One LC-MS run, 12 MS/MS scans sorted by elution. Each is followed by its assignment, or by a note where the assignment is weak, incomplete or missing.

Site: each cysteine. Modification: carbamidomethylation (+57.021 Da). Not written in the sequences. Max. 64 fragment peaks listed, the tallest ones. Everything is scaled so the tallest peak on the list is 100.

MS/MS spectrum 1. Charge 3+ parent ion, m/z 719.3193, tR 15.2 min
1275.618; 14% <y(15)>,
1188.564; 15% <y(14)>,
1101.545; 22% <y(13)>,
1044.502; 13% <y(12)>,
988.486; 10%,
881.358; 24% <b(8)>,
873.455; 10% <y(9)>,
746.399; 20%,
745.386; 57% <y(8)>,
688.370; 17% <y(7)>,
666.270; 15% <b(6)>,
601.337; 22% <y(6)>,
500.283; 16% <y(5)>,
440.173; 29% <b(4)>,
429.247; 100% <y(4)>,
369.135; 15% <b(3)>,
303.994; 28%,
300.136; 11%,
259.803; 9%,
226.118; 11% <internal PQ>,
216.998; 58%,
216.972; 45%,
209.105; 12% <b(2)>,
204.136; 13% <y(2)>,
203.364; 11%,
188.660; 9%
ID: AHCAPESQSSGGGGQGSTAPQGK
Estimated confidence: very high
Elemental formula: C84H134N30O35S
Theoretical neutral mass: 2154.9349 Da
Error: +0.6 ppm
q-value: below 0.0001
Source protein: Paralemmin 2 (PALM2, F1N1T3)
Location: 428-450
Organism: Bos taurus
Measured neutral mass: 2154.936 Da

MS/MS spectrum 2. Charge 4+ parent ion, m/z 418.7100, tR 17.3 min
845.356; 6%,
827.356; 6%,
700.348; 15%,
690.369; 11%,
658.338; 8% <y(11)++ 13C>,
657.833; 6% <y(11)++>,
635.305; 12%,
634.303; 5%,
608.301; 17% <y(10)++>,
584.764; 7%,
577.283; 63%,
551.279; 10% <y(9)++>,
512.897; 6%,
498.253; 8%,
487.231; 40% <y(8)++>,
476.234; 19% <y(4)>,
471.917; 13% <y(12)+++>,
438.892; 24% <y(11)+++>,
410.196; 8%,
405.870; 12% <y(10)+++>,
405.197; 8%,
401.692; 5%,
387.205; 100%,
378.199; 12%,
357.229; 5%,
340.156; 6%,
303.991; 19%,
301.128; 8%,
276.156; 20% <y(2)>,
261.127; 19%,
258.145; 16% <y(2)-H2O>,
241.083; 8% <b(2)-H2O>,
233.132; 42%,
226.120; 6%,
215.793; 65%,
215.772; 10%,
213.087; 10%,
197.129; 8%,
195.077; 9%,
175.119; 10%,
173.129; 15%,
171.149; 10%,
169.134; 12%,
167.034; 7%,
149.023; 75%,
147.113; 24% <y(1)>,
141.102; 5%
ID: EEVVNKPDREEAEK
Estimated confidence: very high
Elemental formula: C69H114N20O28
Theoretical neutral mass: 1670.8111 Da
Error: -0.1 ppm
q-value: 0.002
Source protein: Telomerase-binding protein EST1A (SMG6, A0AAA9TNL5)
Location: 342-355
Organism: Bos taurus
Measured neutral mass: 1670.811 Da

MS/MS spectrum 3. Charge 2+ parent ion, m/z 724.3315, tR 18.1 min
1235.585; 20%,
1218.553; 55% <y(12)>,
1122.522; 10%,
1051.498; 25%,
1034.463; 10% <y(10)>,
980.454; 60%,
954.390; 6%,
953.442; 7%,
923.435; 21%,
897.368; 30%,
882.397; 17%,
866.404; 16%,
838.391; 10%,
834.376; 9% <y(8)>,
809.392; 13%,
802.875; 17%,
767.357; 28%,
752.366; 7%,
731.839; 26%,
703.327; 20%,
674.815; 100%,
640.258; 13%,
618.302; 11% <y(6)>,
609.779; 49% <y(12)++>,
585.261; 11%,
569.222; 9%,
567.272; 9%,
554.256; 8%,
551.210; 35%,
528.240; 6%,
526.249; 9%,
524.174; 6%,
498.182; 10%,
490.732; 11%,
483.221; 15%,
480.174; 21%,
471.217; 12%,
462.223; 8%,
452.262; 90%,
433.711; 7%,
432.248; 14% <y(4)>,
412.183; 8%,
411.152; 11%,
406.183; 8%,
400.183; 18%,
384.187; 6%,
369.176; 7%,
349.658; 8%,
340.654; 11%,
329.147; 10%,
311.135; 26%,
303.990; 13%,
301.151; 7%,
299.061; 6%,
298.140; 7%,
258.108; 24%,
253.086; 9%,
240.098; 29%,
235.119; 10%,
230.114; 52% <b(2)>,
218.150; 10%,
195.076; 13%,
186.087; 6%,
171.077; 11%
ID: TQPSAETDGEPSTK
Estimated confidence: high
Elemental formula: C58H94N16O27
Theoretical neutral mass: 1446.6474 Da
Error: +0.7 ppm
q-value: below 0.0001
Source protein: Myosin IXB (MYO9B, E1BNV7)
Location: 1373-1386
Organism: Bos taurus
Measured neutral mass: 1446.648 Da

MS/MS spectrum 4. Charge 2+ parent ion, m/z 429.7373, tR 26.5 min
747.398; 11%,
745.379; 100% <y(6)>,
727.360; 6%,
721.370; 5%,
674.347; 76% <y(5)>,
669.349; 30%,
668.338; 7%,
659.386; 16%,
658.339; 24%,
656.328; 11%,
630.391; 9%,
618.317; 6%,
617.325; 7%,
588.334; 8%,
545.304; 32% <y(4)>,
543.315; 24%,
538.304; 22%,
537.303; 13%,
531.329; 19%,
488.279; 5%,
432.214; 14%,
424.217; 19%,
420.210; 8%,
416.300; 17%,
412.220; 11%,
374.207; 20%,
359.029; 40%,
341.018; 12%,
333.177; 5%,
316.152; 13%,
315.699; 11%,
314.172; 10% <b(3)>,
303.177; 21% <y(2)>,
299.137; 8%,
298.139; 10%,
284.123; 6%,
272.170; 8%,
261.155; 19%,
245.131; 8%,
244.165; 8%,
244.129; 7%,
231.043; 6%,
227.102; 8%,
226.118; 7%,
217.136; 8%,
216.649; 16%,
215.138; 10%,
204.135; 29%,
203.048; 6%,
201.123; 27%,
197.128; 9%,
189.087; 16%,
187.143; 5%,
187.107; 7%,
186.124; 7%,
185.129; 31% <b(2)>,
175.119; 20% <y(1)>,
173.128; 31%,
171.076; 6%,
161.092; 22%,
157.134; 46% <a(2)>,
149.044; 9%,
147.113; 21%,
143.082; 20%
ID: LAELEQR
Estimated confidence: moderate
Close rivals: LAELQER [very low]
More than one peptide fits the precursor and some of the fragments.
Measured neutral mass: 857.460 Da

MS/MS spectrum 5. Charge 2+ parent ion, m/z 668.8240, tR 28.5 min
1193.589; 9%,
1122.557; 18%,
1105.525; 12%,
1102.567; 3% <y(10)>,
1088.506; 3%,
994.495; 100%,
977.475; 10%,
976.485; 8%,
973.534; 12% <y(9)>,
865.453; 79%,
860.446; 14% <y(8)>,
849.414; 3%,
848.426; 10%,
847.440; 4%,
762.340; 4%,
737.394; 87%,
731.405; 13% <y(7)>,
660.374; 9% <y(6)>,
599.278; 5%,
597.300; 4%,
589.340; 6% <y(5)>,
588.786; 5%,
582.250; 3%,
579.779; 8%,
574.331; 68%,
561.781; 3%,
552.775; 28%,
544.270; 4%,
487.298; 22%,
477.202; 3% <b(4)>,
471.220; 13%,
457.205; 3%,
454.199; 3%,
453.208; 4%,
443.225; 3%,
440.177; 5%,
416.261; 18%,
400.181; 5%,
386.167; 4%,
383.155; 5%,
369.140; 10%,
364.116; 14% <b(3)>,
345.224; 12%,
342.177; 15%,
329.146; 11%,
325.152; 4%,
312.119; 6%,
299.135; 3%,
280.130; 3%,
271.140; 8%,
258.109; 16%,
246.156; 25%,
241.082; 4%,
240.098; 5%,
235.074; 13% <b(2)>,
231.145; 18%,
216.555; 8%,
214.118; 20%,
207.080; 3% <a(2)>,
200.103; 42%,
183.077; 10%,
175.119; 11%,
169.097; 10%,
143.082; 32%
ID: M[+15.9949]SELEAASVQQK
Estimated confidence: high
Elemental formula: C54H93N15O22S
Theoretical neutral mass: 1335.6340 Da
Error: -0.4 ppm
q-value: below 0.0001
Source protein: Torsin-1A-interacting protein 1 (TOR1AIP1, A0A3Q1LTR8)
Location: 218-229
Organism: Bos taurus
Measured neutral mass: 1335.633 Da
Likely co-fragmented peptide: AAAQEQYSAAVAR, 2+, precursor 668.34. Ions: 143.082 [b(2)] | 175.119 [y(1)] | 214.118 [b(3)] | 246.156 [y(2)] | 342.177 [b(4)] | 345.224 [y(3)] | 416.261 [y(4)] | 471.220 [b(5)] | 487.298 [y(5)] | 574.331 [y(6)] | 599.278 [b(6)] | 737.394 [y(7)] | 762.340 [b(7)] | 865.453 [y(8)] | 994.495 [y(9)] | 1122.557 [y(10)] | 1193.589 [y(11)]

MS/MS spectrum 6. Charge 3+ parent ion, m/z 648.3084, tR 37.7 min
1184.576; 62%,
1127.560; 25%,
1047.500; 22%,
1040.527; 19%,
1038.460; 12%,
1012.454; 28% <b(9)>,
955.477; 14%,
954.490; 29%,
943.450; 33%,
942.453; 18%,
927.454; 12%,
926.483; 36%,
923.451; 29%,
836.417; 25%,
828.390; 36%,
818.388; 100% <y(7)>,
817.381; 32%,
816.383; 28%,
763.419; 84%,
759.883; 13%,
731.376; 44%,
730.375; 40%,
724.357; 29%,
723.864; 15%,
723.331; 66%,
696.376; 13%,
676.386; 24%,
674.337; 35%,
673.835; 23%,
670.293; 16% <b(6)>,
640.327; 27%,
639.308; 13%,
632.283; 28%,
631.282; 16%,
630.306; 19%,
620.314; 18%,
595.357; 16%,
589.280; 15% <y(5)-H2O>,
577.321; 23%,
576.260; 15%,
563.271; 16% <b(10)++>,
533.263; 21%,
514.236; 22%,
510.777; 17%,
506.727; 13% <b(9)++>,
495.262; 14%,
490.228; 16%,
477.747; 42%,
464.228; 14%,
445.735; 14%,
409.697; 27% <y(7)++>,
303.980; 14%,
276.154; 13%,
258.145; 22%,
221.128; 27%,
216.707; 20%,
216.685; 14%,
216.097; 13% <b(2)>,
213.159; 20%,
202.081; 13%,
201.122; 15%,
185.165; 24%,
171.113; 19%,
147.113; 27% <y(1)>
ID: SQVHAM[+15.9949]IDNIPNETETK
Estimated confidence: high
Elemental formula: C80H131N23O31S
Theoretical neutral mass: 1941.9102 Da
Error: -3.5 ppm
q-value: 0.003
Source protein: PWWP domain containing 3B (PWWP3B, E1BJ16)
Location: 171-187
Organism: Bos taurus
Measured neutral mass: 1941.903 Da
Likely co-fragmented peptide: GSNDSIFDNEAK, 2+, precursor 648.79. Ions: 576.260 [y(5)] | 723.331 [y(6)] | 836.417 [y(7)] | 923.451 [y(8)]

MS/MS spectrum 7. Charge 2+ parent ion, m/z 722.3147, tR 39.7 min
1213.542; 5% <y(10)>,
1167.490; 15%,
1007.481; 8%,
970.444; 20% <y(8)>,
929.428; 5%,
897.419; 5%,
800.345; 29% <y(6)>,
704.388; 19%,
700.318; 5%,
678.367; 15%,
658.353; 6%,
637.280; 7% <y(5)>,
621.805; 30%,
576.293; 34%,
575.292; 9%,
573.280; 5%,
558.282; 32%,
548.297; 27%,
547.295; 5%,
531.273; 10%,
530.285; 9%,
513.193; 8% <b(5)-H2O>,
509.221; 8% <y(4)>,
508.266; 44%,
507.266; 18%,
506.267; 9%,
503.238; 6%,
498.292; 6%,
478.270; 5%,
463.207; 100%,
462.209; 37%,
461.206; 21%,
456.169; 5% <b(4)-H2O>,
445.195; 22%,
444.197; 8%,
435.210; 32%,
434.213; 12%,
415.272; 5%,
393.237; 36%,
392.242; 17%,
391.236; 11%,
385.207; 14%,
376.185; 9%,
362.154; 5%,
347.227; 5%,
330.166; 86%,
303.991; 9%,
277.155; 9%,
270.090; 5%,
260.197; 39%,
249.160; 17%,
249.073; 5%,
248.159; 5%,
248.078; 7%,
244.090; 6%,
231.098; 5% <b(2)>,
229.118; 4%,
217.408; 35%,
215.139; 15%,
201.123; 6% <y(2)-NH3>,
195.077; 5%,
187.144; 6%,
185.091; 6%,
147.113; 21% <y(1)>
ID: ETDQGIYQCMAK
Estimated confidence: high
Elemental formula: C59H94N16O22S2
Theoretical neutral mass: 1442.6170 Da
Error: -1.5 ppm
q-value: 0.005
Source protein: Lactoperoxidase (PXDN, A0A3Q1LMN6)
Location: 306-317
Organism: Bos taurus
Measured neutral mass: 1442.615 Da

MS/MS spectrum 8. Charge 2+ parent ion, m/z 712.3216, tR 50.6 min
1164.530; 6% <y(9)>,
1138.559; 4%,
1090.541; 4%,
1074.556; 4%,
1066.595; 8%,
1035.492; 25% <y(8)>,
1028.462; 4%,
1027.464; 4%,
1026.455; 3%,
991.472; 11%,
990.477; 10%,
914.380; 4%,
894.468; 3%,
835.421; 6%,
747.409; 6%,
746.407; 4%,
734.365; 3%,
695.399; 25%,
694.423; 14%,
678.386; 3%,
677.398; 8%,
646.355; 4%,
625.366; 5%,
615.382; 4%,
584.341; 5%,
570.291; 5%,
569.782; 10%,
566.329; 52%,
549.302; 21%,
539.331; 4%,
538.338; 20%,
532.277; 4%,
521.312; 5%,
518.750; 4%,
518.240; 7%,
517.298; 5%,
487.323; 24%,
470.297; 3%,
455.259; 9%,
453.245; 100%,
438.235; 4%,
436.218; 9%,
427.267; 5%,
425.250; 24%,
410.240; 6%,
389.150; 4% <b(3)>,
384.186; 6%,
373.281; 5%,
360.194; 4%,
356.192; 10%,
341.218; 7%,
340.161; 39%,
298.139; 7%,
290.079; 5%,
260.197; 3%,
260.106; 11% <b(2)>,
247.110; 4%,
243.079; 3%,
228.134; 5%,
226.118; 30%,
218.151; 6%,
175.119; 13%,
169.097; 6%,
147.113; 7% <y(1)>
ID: VCEPCFEQLNK
Estimated confidence: high
Elemental formula: C60H94N16O20S2
Theoretical neutral mass: 1422.6272 Da
Error: +1.0 ppm
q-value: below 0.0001
Source protein: Hepatocyte growth factor-regulated tyrosine kinase substrate (HGS, Q0V8S0)
Location: 211-221
Organism: Bos taurus
Measured neutral mass: 1422.629 Da

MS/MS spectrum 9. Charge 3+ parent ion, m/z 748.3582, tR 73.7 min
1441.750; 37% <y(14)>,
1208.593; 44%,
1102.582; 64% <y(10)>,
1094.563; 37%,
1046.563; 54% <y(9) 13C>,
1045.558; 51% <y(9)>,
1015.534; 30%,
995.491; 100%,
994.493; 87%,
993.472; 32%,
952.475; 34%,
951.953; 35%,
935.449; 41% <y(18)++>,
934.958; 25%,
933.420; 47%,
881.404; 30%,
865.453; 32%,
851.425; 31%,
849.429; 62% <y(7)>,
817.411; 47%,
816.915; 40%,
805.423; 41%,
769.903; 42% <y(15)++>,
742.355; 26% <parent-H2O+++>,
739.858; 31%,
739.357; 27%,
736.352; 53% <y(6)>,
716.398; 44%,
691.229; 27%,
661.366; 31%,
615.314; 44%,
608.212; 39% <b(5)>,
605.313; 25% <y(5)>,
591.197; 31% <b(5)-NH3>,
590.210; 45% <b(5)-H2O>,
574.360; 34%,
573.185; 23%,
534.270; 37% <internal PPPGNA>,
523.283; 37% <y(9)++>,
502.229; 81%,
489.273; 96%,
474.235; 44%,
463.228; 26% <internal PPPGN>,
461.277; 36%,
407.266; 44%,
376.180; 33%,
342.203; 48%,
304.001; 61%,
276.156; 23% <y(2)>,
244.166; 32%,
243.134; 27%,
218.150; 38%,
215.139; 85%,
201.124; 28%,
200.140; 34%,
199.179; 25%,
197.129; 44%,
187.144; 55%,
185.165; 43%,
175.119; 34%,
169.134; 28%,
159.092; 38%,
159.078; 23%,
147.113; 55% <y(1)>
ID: QMNM[+15.9949]SPPPGNAGPVIMSIEEK
Estimated confidence: moderate
Close rivals: QM[+15.9949]NMSPPPGNAGPVIMSIEEK [very low]
The fragments leave the site open.
Source protein: Polyadenylate-binding protein 2 (PABPN1, Q28165)
Location: 146-166
Organism: Bos taurus
Measured neutral mass: 2242.053 Da

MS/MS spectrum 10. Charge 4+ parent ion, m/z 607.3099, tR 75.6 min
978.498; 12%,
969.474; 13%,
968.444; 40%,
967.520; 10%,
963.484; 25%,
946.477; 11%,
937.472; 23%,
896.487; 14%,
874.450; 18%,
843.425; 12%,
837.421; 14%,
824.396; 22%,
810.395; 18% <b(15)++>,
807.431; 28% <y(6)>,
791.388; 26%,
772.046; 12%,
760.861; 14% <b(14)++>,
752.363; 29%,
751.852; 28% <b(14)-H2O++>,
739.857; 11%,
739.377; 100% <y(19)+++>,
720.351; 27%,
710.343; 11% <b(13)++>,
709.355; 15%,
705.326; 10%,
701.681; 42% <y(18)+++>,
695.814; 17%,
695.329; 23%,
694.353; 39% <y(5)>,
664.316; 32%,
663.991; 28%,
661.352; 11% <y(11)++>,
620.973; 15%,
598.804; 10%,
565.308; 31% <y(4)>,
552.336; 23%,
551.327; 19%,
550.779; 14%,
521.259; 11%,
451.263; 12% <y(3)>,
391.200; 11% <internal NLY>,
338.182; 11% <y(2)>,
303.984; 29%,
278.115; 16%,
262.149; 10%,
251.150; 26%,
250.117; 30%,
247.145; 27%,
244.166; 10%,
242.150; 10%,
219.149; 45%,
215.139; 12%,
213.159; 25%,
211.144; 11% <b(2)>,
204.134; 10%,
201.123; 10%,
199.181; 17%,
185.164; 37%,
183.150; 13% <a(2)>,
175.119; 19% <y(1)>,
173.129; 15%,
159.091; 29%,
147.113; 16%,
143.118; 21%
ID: IPISHFESGHDQATVIENLYR
Estimated confidence: low
Close rivals: IPISHFESGHDQATVLENLYR [low]
These differ only by I and L, which have the same mass.
Measured neutral mass: 2425.210 Da
Likely co-fragmented peptide: SALQSINEWAAQTTDGK, 3+, precursor 607.30. Ions: 147.113 [y(1)] | 204.134 [y(2)] | 521.259 [y(5)] | 720.351 [y(7)] | 791.388 [y(8)] | 843.425 [b(8)]

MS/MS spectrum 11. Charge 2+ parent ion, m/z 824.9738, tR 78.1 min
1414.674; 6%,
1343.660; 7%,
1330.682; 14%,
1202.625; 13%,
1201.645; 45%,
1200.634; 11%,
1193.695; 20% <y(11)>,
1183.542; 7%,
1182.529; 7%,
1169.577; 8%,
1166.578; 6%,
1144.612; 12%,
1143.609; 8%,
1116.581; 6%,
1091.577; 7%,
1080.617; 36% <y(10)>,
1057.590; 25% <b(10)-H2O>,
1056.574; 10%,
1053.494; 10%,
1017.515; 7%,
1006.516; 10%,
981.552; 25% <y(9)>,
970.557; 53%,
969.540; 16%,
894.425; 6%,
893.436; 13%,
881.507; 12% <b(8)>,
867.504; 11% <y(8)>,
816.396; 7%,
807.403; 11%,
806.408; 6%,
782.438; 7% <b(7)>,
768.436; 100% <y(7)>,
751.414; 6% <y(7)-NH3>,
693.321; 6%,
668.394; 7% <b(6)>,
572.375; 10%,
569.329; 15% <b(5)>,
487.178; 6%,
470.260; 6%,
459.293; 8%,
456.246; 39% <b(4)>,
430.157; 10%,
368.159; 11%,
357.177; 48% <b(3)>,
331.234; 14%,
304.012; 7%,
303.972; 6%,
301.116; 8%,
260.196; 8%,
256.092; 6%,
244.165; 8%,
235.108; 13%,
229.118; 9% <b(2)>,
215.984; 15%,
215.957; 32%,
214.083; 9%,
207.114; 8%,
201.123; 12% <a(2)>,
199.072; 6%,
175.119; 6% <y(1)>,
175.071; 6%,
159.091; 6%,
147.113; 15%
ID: DIQVIVNVPPTVQAR
Estimated confidence: very high
Elemental formula: C73H125N21O22
Theoretical neutral mass: 1647.9308 Da
Error: +1.4 ppm
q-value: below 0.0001
Source protein: Neural cell adhesion molecule 1 (NCAM1, P31836)
Location: 203-217
Organism: Bos taurus
Measured neutral mass: 1647.933 Da

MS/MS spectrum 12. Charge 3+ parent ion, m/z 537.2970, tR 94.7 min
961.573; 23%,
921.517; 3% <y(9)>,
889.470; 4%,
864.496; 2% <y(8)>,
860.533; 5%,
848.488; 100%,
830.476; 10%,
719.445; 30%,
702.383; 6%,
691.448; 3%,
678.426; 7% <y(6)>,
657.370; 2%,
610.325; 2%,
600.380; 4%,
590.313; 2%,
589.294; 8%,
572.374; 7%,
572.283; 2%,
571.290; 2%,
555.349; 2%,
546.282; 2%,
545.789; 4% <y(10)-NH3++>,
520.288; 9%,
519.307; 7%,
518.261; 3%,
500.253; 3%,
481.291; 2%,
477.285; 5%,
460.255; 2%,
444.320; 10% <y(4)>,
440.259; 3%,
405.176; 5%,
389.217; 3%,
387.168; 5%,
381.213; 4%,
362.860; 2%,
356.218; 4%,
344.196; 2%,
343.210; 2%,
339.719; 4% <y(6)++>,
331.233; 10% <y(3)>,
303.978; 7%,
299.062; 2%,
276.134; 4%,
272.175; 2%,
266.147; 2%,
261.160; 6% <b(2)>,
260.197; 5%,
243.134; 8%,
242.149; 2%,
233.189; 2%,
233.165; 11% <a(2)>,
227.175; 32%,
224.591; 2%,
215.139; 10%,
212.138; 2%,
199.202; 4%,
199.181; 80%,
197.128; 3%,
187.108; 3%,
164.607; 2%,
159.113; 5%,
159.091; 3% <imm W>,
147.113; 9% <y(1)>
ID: FLLEWGADPHILAK
Estimated confidence: high
Elemental formula: C78H116N18O19
Theoretical neutral mass: 1608.8664 Da
Error: +1.7 ppm
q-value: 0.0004
Source protein: Regulatory factor X associated ankyrin containing protein (RFXANK, A0A3Q1MI09)
Location: 141-154
Organism: Bos taurus
Measured neutral mass: 1608.869 Da
Likely co-fragmented peptide: LLEFQLALK, 2+, precursor 537.83. Ions: 227.175 [b(2)] | 260.197 [y(2)] | 356.218 [b(3)] | 572.374 [y(5)] | 719.445 [y(6)] | 848.488 [y(7)] | 961.573 [y(8)]

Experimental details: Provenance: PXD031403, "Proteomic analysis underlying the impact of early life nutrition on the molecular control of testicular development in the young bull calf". Sample: Bos taurus. Sample details: material: testes parenchyma. The protease here was trypsin. The mass spectrometer used was Q Exactive, with HCD as the fragmentation method.